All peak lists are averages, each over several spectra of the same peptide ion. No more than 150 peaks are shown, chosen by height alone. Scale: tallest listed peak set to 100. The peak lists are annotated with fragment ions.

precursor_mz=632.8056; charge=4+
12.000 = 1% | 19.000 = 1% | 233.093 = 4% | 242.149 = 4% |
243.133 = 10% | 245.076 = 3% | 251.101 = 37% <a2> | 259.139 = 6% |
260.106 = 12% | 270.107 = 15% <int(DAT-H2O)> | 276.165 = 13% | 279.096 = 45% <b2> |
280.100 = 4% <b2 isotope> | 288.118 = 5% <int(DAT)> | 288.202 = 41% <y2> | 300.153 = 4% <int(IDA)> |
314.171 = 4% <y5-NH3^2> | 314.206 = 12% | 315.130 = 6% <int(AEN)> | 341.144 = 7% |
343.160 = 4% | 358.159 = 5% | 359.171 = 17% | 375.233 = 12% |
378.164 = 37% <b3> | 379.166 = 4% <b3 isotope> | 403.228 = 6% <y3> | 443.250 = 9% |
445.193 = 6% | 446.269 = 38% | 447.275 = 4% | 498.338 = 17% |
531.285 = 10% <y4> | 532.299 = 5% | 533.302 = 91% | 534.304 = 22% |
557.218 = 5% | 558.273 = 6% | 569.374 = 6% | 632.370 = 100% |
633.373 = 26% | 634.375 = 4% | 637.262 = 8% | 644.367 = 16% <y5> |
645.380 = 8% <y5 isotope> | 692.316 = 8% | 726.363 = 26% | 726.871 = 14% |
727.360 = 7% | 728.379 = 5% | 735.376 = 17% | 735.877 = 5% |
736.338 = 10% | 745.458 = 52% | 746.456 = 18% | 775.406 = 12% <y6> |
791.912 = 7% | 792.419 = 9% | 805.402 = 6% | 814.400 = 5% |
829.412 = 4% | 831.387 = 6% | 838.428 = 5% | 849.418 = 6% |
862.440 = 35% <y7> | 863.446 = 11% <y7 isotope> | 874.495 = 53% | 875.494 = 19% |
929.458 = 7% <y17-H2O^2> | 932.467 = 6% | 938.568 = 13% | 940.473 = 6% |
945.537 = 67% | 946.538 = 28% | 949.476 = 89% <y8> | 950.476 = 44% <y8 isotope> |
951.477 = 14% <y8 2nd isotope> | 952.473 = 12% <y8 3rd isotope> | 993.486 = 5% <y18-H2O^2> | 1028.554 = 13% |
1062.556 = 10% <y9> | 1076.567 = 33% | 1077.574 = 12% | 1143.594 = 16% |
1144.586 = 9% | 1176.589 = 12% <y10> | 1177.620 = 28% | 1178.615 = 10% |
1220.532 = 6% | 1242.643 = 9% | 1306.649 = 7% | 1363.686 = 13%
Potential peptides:
#1 DYVM[Oxidation]QVIDATAENISSMLQDIR (0.99)
Modified residues: oxidation on M4; Calculated monoisotopic mass: 2527.1934 Da; Protein match: 2-dehydropantoate 2-reductase (panE, P0A9J4); Location: 229-250; Species: Escherichia coli; Residues whose order the peaks leave open: D1-Y2, M4-E12, I21-R22

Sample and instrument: The sample was prepared from Escherichia coli. Fragmentation mode: HCD.